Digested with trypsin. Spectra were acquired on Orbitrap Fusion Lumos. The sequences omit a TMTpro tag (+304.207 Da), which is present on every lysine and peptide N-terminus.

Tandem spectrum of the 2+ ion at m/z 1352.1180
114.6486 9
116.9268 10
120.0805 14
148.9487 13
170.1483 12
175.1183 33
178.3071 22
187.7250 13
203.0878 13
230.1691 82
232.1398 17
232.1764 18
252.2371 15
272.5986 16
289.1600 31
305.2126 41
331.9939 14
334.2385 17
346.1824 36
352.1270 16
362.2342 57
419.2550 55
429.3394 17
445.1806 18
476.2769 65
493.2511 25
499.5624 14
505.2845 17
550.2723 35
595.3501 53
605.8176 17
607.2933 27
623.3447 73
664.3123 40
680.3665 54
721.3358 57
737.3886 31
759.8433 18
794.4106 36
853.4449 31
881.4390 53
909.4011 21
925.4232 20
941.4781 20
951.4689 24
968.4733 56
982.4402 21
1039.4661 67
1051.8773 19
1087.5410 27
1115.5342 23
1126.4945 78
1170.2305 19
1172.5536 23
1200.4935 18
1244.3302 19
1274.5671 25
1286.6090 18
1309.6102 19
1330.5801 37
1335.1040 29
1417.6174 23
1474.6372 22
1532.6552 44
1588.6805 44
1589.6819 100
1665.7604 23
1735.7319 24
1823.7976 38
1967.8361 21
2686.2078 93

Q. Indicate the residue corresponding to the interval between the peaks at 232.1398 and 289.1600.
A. Gap: 57.0202 | Match: glycine (G) | Residue mass: 57.0215

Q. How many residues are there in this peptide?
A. Residue count: 30.

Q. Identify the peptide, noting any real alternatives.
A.
* GGGFGGGSSFGGGSGFSGGGFGGGGFGGGR 99%

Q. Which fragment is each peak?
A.
immonium F	120.0805
y(1)	175.1183
y(2)	232.1398
y(3)	289.1600
cleaved tag	305.2126
a(1)	334.2385
y(4)	346.1824
b(1)	362.2342
b(2)	419.2550
b(3)	476.2769
y(5)	493.2511
y(6)	550.2723
a(4)	595.3501
y(7)	607.2933
b(4)	623.3447
y(8)	664.3123
b(5)	680.3665
y(9)	721.3358
b(6)	737.3886
b(7)	794.4106
a(8)	853.4449
b(8)	881.4390
y(11)	925.4232
b(9)	968.4733
y(12)	982.4402
y(13)	1039.4661
a(10)	1087.5410
b(10)	1115.5342
y(14)	1126.4945
b(11)	1172.5536
b(13)	1286.6090
y(16)	1330.5801
y(17)	1417.6174
y(18)	1474.6372
y(20)	1588.6805
y(21)	1735.7319

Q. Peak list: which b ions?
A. b1, b2, b3, b4, b5, b6, b7, b8, b9, b10, b11 and b13.

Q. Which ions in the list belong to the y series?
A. y1, y2, y3, y4, y5, y6, y7, y8, y9, y11, y12, y13, y14, y16, y17, y18, y20 and y21.

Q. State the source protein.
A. Keratin, type II cytoskeletal 2 epidermal (KRT2, P35908, Homo sapiens), residues 93 to 122.

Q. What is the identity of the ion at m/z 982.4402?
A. The annotation at m/z 982.4402 is y(12), which stands for the last 12 residues (GGFGGGGFGGGR), charge 1+.